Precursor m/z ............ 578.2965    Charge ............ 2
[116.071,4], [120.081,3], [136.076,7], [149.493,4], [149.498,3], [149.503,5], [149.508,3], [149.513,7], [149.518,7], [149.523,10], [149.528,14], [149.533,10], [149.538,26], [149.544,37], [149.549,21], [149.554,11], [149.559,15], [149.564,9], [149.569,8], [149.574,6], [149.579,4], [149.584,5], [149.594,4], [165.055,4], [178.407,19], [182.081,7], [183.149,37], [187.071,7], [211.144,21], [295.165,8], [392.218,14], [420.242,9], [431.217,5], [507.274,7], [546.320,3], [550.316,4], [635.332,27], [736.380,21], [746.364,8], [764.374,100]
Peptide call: (+304.21)-DSAGEPLY
Confidence: firm
Next best: none
Modifications: a TMTpro tag on the N-terminus
Calculated monoisotopic mass: 1154.5780 Da
Mass error: +0.4 ppm
Backbone bonds with an ion: 6 of 7
Source protein: Plexin-B2 (PLXNB2, O15031)
Protein positions: 1415-1422
Protein's organism: Homo sapiens
Order not fixed by the main ion series: A3-G4
Fragment ions:
136.08	immonium Y
182.08	y1
295.17	y2
392.22	y3
420.24	b1
507.27	b2
550.32	a3
635.33	b4
736.38	a5
746.36	b5-18
764.37	b5

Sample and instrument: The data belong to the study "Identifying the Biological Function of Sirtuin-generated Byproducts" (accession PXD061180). Biological source: Homo sapiens. Recorded for this sample: strain: HCT116; material: cell lysate; extract: soluble fraction after 48-58 °C heat gradient; multiplexed treatments: water control, O-acetyl-ADP-ribose, ADP-ribose, nicotinamide, NAD, AMP (1 mM each). The protease used was trypsin. Run on Orbitrap Fusion Lumos, fragmented with HCD.